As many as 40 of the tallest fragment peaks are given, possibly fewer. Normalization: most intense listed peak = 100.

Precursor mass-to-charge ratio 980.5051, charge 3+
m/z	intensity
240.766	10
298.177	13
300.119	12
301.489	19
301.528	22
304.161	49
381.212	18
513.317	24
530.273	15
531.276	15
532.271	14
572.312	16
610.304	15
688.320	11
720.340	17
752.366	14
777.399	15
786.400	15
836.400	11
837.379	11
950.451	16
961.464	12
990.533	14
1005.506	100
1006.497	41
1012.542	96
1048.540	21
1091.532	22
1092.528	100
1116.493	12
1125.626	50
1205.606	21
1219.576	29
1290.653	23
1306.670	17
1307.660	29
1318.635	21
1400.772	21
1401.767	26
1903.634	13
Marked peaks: [(304.161, "y_2+ +ER"), (532.271, "y_4+ +LD"), (1005.506, "y_9+"), (1092.528, "y_10+ +S"), (1205.606, "y_11+ +L"), (1306.670, "y_12+ +T"), (786.400, "b_7+"), (1091.532, "b_10+ +YAA"), (1219.576, "b_12+ +AG"), (610.304, "b_12++"), (1318.635, "b_13+ +V"), (752.366, "b_15-NH3++"), (1290.653, "a_13+"), (298.177, "int. LSP")]
Peptide call: IADRMQAYAAAGVTTLTLSPAGFTLDER [very likely, 90%]
Modified residues: none
Error: +2.6 ppm
Matched intensity: 44%
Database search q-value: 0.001
Source protein: LLM class F420-dependent oxidoreductase (OGH68_07025, A0ABY6I5U7)
Location: 305-332
Observed mass: 2938.493 Da
Residues the ladder does not order: I1-A7, Y8-A10, A11-G12, T14-L16, P20-T24, L25-D26, E27-R28

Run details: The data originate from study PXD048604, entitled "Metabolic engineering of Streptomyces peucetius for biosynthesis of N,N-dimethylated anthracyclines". Sample species: Streptomyces peucetius subsp. caesius. The proteins had been digested by trypsin. Instrument = Q Exactive HF; fragmentation = HCD.